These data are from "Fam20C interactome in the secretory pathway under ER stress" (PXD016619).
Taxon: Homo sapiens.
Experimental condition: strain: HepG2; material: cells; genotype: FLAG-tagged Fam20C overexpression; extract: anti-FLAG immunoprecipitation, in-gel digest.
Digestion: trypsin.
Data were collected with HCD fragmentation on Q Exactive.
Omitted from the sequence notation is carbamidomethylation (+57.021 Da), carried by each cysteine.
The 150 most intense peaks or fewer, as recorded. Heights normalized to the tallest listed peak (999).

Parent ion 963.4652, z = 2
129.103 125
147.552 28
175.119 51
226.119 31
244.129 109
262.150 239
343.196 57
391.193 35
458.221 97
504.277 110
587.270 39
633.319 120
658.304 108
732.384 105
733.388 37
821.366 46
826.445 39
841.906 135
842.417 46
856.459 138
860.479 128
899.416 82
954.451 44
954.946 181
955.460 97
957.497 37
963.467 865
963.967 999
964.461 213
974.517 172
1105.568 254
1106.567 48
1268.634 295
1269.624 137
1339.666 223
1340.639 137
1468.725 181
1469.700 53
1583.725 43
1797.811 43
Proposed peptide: KDVDEAYMNKVELESR - almost certain, 99%
Elemental formula: C81H132N22O30S | Error: -2.2 ppm | Intensity explained: 86% | Cleavages seen: 15 of 15 | Species: Homo sapiens | Residues whose order the peaks leave open: none
Explained peaks: 175.119 y1, 226.119 b2-H2O, 244.129 b2, 262.150 y2, 343.196 b3, 391.193 y3, 458.221 b4, 504.277 y4, 587.270 b5, 633.319 y5, 658.304 b6, 732.384 y6, 733.388 y6 iso1, 821.366 b7, 841.906 y14²⁺, 860.479 y7, 899.416 y15²⁺, 954.451 precursor-H2O²⁺, 954.946 precursor-NH3²⁺, 957.497 y8-NH3, 963.467 precursor²⁺, 963.967 precursor²⁺ iso1, 964.461 precursor²⁺ iso2, 974.517 y8, 1105.568 y9, 1106.567 y9 iso1, 1268.634 y10, 1339.666 y11, 1468.725 y12, 1583.725 y13, 1797.811 y15